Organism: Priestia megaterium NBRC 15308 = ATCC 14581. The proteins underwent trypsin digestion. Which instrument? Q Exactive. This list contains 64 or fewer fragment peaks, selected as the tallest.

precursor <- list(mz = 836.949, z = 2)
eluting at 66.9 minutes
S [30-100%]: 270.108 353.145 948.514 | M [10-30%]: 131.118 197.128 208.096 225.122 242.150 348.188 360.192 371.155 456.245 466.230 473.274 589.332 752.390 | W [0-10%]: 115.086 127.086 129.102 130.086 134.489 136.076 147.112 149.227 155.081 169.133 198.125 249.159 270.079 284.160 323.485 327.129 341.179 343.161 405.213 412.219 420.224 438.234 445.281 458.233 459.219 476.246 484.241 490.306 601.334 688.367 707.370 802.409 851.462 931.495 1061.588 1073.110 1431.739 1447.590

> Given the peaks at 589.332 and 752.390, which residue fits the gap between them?
It works out to 163.058, which fits tyrosine (Y) (residue mass 163.063).

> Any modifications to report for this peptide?
No modification to report.

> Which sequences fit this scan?
LQPGDTIPVYLQSNK
Chance of being right: 99%

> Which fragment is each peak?
129.10 y1-H2O; 130.09 y1-NH3; 136.08 Imm-Y; 147.11 y1; 225.12 b2-NH3; 242.15 b2; 270.11 internal PGD; 348.19 y3; 360.19 internal PVY; 371.16 internal PGDT; 405.21 internal YLQ; 458.23 y4-H2O; 459.22 y4-NH3; 473.27 internal IPVY; 476.25 y4; 484.24 internal PGDTI; 589.33 y5; 601.33 internal PVYLQ; 688.37 internal PVYLQS; 707.37 b7-H2O; 752.39 y6; 851.46 y7; 931.50 y8-NH3; 948.51 y8; 1061.59 y9; 1431.74 y13